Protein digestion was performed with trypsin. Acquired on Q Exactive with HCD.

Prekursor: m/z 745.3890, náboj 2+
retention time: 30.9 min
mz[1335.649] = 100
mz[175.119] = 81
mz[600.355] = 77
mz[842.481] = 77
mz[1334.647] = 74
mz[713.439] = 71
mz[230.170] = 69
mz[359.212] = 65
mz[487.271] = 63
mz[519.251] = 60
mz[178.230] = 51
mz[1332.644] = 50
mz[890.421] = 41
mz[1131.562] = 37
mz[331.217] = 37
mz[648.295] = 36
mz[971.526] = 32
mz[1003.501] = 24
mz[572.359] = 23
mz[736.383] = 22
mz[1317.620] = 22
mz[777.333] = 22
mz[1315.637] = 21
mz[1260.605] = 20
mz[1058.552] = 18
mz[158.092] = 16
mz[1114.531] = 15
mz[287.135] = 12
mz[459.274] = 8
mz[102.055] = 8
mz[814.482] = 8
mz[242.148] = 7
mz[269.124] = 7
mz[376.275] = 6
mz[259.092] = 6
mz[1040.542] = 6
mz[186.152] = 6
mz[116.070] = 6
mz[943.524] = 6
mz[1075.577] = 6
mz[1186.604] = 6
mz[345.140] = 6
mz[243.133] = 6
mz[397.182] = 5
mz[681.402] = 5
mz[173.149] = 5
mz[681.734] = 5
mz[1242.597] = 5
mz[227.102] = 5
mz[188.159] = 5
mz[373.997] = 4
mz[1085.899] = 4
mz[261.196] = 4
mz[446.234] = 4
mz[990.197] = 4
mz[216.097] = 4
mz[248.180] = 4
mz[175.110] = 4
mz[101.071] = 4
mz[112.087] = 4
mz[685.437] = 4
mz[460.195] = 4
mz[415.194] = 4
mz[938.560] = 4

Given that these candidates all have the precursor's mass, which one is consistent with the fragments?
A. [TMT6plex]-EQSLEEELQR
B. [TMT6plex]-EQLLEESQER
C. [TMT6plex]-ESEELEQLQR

(B)
Matched b and y ion counts: 6 for A, 15 for B and 4 for C.

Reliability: confident, 99%
Fragment assignments: 101.071 immonium Q; 102.055 immonium E; 112.087 immonium R-NH3; 158.092 y1-NH3; 175.119 y1; 216.097 internal SQ; 230.170 whole tag; 242.148 internal QL; 243.133 internal LE; 259.092 internal EE; 287.135 y2-NH3; 331.217 a1; 345.140 internal ESQ; 359.212 b1; 415.194 y3-NH3; 459.274 a2; 487.271 b2; 519.251 y4; 572.359 a3; 600.355 b3; 648.295 y5; 713.439 b4; 736.383 p-H2O^2+; 777.333 y6; 814.482 a5; 842.481 b5; 890.421 y7; 943.524 a6; 971.526 b6; 1003.501 y8; 1040.542 b7-H2O; 1058.552 b7; 1114.531 y9-NH3; 1131.562 y9; 1186.604 b8